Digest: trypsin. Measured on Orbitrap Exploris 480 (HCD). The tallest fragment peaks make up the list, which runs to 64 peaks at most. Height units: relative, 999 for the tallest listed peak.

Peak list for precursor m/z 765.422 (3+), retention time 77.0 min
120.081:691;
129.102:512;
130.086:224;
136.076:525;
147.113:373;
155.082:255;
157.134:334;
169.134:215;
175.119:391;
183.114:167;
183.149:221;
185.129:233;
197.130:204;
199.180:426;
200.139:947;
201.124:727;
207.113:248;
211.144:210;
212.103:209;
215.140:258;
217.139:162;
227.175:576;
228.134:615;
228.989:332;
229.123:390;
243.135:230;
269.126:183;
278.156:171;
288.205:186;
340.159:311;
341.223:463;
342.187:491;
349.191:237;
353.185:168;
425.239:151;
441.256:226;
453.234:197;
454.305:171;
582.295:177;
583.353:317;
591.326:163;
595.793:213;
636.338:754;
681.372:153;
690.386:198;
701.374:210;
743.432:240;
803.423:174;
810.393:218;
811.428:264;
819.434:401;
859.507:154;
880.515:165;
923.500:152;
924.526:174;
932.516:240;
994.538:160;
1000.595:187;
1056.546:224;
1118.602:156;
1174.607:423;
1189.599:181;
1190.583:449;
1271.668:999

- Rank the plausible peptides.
  NILLEPMIVPGGGAIEVELAMK (near certain)

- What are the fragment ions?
  y1-18 (129.10) | y1-17 (130.09) | y1 (147.11) | a2 (200.14) | PGG internal (212.10) | b2 (228.13) | PGGG internal (269.13) | y2 (278.16) | b3 (341.22) | PMI internal (342.19) | y3 (349.19) | PMIV internal (441.26) | b4 (454.31) | b5 (583.35) | y5 (591.33) | y13(2+) (636.34) | y6 (690.39) | b7 (811.43) | y7 (819.43) | b8 (924.53) | y8 (932.52) | y12 (1174.61) | y13 (1271.67)

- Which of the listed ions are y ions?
  y1, y2, y3, y5, y6, y7, y8, y12 and y13.

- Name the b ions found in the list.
  b2, b3, b4, b5, b7 and b8.

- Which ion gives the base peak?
  The ion y13 accounts for m/z 1271.668: the last 13 residues (PGGGAIEVELAMK), charge 1+.

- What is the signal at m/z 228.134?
  The annotation at m/z 228.134 is b2, which stands for the first 2 residues (NI), charge 1+.